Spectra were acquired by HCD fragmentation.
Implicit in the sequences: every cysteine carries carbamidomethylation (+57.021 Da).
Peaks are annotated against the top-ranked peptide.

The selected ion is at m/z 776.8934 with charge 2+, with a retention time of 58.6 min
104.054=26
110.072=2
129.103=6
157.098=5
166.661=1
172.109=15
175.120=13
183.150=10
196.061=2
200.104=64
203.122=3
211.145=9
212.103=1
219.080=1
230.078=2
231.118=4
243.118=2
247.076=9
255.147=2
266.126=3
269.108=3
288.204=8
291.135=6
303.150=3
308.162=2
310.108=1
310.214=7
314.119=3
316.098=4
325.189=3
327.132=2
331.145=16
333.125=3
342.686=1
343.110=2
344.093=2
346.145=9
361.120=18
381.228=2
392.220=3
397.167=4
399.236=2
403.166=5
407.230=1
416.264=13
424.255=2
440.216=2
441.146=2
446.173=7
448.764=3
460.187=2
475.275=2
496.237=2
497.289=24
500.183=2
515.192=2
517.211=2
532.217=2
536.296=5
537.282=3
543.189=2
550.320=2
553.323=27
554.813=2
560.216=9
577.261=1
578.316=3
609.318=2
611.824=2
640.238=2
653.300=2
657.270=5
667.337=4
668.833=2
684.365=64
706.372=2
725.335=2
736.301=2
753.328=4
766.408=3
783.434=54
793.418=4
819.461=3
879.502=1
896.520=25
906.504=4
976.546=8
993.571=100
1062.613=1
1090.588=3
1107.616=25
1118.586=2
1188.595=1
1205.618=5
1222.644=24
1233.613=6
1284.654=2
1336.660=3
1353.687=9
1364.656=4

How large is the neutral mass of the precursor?
The m/z less the proton mass (1.00728), all multiplied by 2, is 1551.772 Da.

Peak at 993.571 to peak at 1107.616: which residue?
With a residue mass of 114.043, asparagine (N) matches the gap of 114.045.

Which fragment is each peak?
  175.120 y1 +R
  288.204 y2 +L
  416.264 y3 +Q
  553.323 y4 +H
  684.365 y5 +M
  783.434 y6 +V
  392.220 y6^2+
  896.520 y7 +L
  448.764 y7^2+
  993.571 y8 +P
  497.289 y8^2+
  1107.616 y9 +N
  1222.644 y10 +D
  611.824 y10^2+
  1353.687 y11 +M
  200.104 b2 +[Carbamyl]-GV
  331.145 b3 +M
  446.173 b4 +D
  560.216 b5 +N
  657.270 b6 +P
  399.236 y3-17
  536.296 y4-17
  667.337 y5-17
  766.408 y6-17
  976.546 y8-17
  1090.588 y9-17
  1205.618 y10-17
  1336.660 y11-17
  668.833 y11-17^2+
  543.189 b5-17
  640.238 b6-17
  753.328 b7-17
  172.109 a2
  303.150 a3
  183.150 internal PL-28
  203.122 internal VM-28
  211.145 internal PL
  212.103 internal NP
  219.080 internal MD-28
  230.078 internal DN
  231.118 internal VM
  247.076 internal MD
  266.126 internal HQ
  269.108 internal MH
  310.214 internal PLV
  325.189 internal NPL
  327.132 internal DNP
  346.145 internal VMD
  361.120 internal MDN
  397.167 internal MHQ
  424.255 internal NPLV
  440.216 internal DNPL
  460.187 internal VMDN
  496.237 internal VMHQ
  578.316 internal PLVMH
  706.372 internal PLVMHQ
  104.054 imm. M
  110.072 imm. H

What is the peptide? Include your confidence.
[Carbamyl]-GVMDNPLVMHQLR [almost certain]

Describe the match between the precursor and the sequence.
Theoretical m/z 776.8898; mass error +4.7 ppm.

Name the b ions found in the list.
b2, b3, b4, b5 and b6.

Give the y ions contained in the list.
y1, y2, y3, y4, y5, y6, y7, y8, y9, y10 and y11.